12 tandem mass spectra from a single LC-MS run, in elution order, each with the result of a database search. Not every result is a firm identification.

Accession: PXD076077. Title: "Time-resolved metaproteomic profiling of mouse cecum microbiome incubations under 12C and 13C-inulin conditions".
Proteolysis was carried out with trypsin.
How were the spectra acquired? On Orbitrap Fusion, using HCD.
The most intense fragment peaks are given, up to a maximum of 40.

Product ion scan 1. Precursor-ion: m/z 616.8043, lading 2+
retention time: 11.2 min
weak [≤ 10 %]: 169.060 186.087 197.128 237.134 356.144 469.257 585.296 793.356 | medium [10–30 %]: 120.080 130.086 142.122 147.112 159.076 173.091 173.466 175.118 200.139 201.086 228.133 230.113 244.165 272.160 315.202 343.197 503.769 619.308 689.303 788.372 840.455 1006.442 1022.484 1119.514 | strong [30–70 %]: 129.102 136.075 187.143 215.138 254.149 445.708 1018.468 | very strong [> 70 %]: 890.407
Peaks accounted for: 147.112 y1+, 793.356 y7+, 890.407 y8+, 445.708 y8++, 1018.468 y10+, 1119.514 y11+, 215.138 b2+, 272.160 b3+, 343.197 b4+, 129.102 y1-H2O+, 130.086 y1-NH3+, 200.139 y2-H2O+, 197.128 b2-H2O+, 254.149 b3-H2O+, 187.143 a2+, 244.165 a3+, 315.202 a4+, 159.076 internal TG, 230.113 internal TGA, 356.144 internal PEE
Proposed sequence: ITGAPEETESAK (99%)
Mass error: +0.7 ppm; Share of listed intensity explained: 65%

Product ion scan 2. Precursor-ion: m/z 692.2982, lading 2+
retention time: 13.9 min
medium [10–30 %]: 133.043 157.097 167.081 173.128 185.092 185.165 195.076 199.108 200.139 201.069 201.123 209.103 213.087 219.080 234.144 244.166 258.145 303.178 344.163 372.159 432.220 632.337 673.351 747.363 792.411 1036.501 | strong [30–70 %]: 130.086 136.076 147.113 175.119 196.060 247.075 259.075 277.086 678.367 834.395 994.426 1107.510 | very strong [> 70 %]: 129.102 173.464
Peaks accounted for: 175.119 y1+, 303.178 y2+, 432.220 y3+, 632.337 y5+, 747.363 y6+, 834.395 y7+, 994.426 y8+, 1107.510 y9+, 277.086 b2+, 213.087 b2-CH4SO+, 259.075 b2-H2O+, 372.159 b3-H2O+, 133.043 immonium C(cam)
Proposed sequence: EM[Oxidation]IC[Carbamidomethyl]SDTVEQR (99%)
Mass error: +0.9 ppm; Share of listed intensity explained: 37%

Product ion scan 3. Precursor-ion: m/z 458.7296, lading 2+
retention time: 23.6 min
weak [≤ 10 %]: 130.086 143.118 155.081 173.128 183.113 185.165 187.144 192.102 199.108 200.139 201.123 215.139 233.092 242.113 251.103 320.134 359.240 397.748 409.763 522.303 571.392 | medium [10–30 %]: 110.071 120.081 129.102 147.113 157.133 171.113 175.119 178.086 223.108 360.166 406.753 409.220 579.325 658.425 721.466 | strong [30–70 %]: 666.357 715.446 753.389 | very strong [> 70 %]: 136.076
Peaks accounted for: 175.119 y1+, 409.220 y3+, 522.303 y4+, 579.325 y5+, 666.357 y6+, 753.389 y7+, 251.103 b2+, 233.092 b2-H2O+, 223.108 a2+, 143.118 internal GL-CO, 171.113 internal GL, 173.128 internal LS-CO, 183.113 internal LS-H2O, 201.123 internal LS, 120.081 immonium F, 136.076 immonium Y
Proposed sequence: YSSGLSFR (99%)
Mass error: -0.4 ppm; Share of listed intensity explained: 55%

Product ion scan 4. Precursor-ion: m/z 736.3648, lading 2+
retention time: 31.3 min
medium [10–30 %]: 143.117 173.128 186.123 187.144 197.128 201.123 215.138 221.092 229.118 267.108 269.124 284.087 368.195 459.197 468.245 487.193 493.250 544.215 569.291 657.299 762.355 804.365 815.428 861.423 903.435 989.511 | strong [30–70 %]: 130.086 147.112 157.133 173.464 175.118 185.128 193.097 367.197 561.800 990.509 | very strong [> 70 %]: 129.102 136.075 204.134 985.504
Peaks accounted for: 147.112 y1+, 204.134 y2+, 367.197 y3+, 468.245 y4+, 569.291 y5+, 815.428 y7+, 561.800 y10++, 221.092 b2+, 487.193 b4+, 544.215 b5+, 657.299 b6+, 804.365 b7+, 903.435 b8+, 129.102 y1-H2O+, 130.086 y1-NH3+, 186.123 y2-H2O+, 193.097 a2+, 459.197 a4+, 173.128 internal VT-CO, 201.123 internal VT, 267.108 internal EH, 136.075 immonium Y
Proposed sequence: GYEHGIFVTTYGK (99%)
Mass error: +0.5 ppm; Share of listed intensity explained: 58%

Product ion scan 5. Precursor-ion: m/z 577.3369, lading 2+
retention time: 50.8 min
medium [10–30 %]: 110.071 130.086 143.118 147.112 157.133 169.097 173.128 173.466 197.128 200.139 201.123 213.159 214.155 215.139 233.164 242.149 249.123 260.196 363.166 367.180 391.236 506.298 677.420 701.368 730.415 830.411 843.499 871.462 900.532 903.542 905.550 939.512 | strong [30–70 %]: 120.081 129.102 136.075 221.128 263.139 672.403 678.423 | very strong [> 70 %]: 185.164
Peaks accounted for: 147.112 y1+, 391.236 y3+, 730.415 y6+, 843.499 y7+, 506.298 y9++, 129.102 y1-H2O+, 130.086 y1-NH3+
Proposed sequence: AAPALLEPIMK (90%)
Mass error: +1.4 ppm; Share of listed intensity explained: 14%

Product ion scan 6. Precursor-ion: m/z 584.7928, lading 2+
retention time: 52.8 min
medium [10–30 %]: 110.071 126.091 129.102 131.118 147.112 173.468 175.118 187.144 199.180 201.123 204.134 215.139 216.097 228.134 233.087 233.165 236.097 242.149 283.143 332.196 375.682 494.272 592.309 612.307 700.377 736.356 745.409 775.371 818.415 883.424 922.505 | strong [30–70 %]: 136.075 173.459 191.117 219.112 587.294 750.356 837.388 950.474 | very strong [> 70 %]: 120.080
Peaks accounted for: 175.118 y1+, 750.356 y5+, 375.682 y5++, 837.388 y6+, 950.474 y7+, 219.112 b2+, 332.196 b3+, 191.117 a2+, 201.123 internal LS, 120.080 immonium F, 136.075 immonium Y
Proposed sequence: AFLSPWYER (98%)
Mass error: -0.2 ppm; Share of listed intensity explained: 50%

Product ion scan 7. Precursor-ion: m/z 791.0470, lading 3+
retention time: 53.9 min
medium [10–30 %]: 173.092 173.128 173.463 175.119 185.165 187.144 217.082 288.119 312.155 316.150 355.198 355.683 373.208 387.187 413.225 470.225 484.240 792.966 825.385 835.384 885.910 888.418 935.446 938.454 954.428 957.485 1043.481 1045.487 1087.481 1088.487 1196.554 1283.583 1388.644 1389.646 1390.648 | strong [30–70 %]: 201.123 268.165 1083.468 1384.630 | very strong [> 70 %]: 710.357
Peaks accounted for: 175.119 y1+, 413.225 y3+, 710.357 y6+, 355.683 y6++, 825.385 y7+, 954.428 y8+, 1083.468 y9+, 1196.554 y10+, 1283.583 y11+, 1384.630 y12+, 835.384 y15++, 885.910 y16++, 935.446 y17++, 1043.481 y19++, 173.092 b2+, 373.208 b4+, 268.165 b3-H2O+, 355.198 b4-H2O+, 484.240 b5-H2O+, 173.128 internal IS-CO, 201.123 internal IS, 217.082 internal SE, 288.119 internal TGE, 316.150 internal SEV, 387.187 internal EVTG
Proposed sequence: ATISEVTGEVTSIEEDPAEHTR (99%)
Mass error: +0.2 ppm; Share of listed intensity explained: 70%

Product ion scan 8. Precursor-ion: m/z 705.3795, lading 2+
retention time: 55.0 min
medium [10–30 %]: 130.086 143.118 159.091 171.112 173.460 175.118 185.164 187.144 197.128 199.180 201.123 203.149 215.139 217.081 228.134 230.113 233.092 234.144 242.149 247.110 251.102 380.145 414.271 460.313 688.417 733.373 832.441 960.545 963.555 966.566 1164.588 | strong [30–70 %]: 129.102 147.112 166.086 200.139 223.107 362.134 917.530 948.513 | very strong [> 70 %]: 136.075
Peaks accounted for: 147.112 y1+, 234.144 y2+, 460.313 y4+, 688.417 y6+, 917.530 y8+, 251.102 b2+, 380.145 b3+, 129.102 y1-H2O+, 130.086 y1-NH3+, 233.092 b2-H2O+, 362.134 b3-H2O+, 223.107 a2+, 136.075 immonium Y
Proposed sequence: YSELTQLDLISK (99%)
Mass error: -0.4 ppm; Share of listed intensity explained: 44%

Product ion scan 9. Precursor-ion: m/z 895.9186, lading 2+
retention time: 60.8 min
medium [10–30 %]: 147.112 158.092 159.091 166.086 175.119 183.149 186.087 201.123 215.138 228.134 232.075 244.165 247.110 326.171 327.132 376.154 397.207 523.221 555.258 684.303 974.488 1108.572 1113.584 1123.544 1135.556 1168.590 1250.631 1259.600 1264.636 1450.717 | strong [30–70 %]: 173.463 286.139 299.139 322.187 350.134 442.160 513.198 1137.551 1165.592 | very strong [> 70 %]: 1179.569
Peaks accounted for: 147.112 y1+, 555.258 y4+, 684.303 y5+, 1179.569 y10+, 327.132 b2+, 442.160 b3+, 513.198 b4+, 299.139 a2+, 286.139 internal DAV, 326.171 internal VPE, 350.134 internal YDA, 397.207 internal AVPE, 523.221 internal VEYM
Proposed sequence: YYDAVPEVAVEYMNK (99%)
Mass error: -0.4 ppm; Share of listed intensity explained: 42%

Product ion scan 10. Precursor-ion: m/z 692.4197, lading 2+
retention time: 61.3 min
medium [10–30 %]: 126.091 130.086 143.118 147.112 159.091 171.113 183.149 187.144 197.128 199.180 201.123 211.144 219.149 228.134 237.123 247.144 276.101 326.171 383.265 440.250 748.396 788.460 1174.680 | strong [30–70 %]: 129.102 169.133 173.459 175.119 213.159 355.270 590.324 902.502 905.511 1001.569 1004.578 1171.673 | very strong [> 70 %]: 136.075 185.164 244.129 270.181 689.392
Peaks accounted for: 175.119 y1+, 590.324 y6+, 689.392 y7+, 788.460 y8+, 902.502 y9+, 1001.569 y10+, 1171.673 y12+, 213.159 b2+, 270.181 b3+, 383.265 b4+, 185.164 a2+, 355.270 a4+, 143.118 internal LG-CO, 171.113 internal LG, 201.123 internal SI, 244.129 internal VGS
Proposed sequence: VLGIVNVVGSSIAR (99%)
Mass error: +0.2 ppm; Share of listed intensity explained: 57%

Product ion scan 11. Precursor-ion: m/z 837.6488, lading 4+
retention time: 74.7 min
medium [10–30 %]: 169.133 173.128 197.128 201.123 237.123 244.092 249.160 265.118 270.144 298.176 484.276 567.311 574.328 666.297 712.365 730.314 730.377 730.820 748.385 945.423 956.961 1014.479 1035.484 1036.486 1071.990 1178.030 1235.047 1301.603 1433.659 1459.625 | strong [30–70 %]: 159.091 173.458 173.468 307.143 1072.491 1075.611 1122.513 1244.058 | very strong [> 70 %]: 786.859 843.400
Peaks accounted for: 307.143 y2+, 1459.625 y11+, 730.314 y11++, 786.859 y12++, 843.400 y13++, 956.961 y15++, 1014.479 y16++, 1071.990 y17++, 1122.513 y18++, 1244.058 y20++, 201.123 b2+, 484.276 b5+, 748.385 b7+, 1178.030 y19-NH3++, 1235.047 y20-H2O++, 270.144 b3-H2O+, 567.311 b6-H2O+, 730.377 b7-H2O+, 173.128 a2+, 169.133 internal PV-CO, 197.128 internal PV, 237.123 internal TY-CO, 244.092 internal DQ, 265.118 internal TY, 298.176 internal PVT, 730.820 y11++ isotope, 1072.491 y17++ isotope
Proposed sequence: LSSPVTYIDQTDDNIIIETLNHEHYEC[Carbamidomethyl]K (90%)
Mass error: -0.1 ppm; Share of listed intensity explained: 70%

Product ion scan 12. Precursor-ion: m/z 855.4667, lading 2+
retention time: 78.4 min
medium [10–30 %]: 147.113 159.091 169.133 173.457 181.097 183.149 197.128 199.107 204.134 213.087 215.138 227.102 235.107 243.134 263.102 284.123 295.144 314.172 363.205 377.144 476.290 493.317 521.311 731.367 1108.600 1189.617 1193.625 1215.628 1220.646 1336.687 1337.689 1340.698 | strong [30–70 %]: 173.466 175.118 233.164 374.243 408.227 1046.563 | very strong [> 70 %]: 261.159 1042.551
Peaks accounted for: 175.118 y1+, 731.367 y7+, 1042.551 y10+, 1189.617 y11+, 1336.687 y12+, 261.159 b2+, 374.243 b3+, 521.311 b4+, 233.164 a2+, 493.317 a4+, 181.097 internal PT-H2O, 197.128 internal TI-H2O, 199.107 internal PT, 215.138 internal TI, 295.144 internal FF, 408.227 internal LFF, 1337.689 y12+ isotope
Proposed sequence: FLLFFPTISSGPIDR (30%); else FLLFFPTLSSGPIDR (30%); else FILFFPTLSSGPIDR (30%)